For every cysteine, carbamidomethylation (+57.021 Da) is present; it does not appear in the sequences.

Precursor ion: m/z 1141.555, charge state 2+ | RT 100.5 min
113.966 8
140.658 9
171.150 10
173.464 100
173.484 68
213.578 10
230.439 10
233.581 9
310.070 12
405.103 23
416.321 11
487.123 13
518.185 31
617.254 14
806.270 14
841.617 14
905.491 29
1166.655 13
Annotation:
  905.491 y8
  405.103 b3
  518.185 b4
  617.254 b5
Proposed peptides:
* [+43.0058]-DMDLVEVNEAFAPQYLSVAK (confidence 0.35)
Observed mass: 2281.095 Da

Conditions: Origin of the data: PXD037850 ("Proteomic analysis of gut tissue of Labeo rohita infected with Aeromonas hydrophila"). The sample is from Labeo rohita. Conditions of this sample: material: intestine tissue; treatment: vehicle (PBS injection); time: 48 hours post infection. Proteins were subjected to digestion with trypsin. Note that the data were acquired on Orbitrap Fusion with HCD fragmentation.